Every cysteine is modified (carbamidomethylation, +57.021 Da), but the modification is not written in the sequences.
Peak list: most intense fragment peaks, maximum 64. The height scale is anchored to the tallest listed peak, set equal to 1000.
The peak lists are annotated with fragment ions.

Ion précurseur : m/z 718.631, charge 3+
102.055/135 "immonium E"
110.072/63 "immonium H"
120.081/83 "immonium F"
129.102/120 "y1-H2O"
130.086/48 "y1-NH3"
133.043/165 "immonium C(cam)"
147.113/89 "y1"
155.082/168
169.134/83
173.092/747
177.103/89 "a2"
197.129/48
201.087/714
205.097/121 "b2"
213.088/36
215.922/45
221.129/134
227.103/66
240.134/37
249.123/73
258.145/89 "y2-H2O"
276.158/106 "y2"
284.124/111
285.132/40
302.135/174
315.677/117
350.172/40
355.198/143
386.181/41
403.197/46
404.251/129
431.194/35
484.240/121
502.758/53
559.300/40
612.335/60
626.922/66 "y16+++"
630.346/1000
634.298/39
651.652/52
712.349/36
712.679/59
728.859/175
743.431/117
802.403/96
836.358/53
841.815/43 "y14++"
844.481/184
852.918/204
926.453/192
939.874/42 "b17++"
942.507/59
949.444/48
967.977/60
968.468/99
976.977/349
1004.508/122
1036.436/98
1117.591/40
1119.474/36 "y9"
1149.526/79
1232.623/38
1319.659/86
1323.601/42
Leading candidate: GFAPVEGCGCPDHTFMDEK
ID confidence: 90%
Intensity explained: 16%
Cleavages seen: 6 of 18
Protein: Mucin-2 (Muc2, Q80Z19)
Organism: Mus musculus
Observed mass: 2152.871 Da
Residues whose order the peaks leave open: G1-F2, P4-V5, E6-C10, P11-D17

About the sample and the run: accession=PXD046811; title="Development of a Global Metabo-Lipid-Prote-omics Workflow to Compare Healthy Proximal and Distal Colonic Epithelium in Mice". Sample organism: Mus musculus. Experimental condition: genotype: wild type; health: healthy. The enzyme used for digestion was trypsin. Instrument used: Q Exactive HF-X. Fragmentation used: HCD.